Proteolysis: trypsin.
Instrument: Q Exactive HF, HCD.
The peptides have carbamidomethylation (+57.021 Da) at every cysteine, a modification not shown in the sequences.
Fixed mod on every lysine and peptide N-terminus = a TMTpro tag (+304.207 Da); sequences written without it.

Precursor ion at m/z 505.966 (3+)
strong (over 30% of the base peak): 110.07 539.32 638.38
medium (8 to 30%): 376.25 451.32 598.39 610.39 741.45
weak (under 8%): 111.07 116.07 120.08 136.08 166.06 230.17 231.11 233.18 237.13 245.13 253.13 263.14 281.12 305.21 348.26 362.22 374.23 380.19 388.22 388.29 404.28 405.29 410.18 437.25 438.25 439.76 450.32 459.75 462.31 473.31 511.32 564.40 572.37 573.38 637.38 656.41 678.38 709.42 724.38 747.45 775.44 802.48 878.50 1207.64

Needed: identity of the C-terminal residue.
Lysine, K.

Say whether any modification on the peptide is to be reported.
Affirmative: methylation on E5.

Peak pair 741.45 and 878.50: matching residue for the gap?
The spacing of 137.05 matches histidine (H), whose residue mass is 137.06.

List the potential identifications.
1. AYVHE(+14.02)FK, 90%

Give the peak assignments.
110.07 imm(H), 120.08 imm(F), 136.08 imm(Y), 237.13 internal VH, 253.13 internal HE(+14.02)-CO, 263.14 internal YV, 281.12 internal HE(+14.02), 305.21 intact tag, 348.26 a1, 362.22 y3-H2O^2, 376.25 b1, 380.19 internal VHE(+14.02), 388.22 b4^2, 439.76 y4^2, 451.32 y1, 459.75 b5^2, 511.32 a2, 539.32 b2, 598.39 y2, 610.39 a3, 638.38 b3, 741.45 y3, 747.45 a4, 775.44 b4, 878.50 y4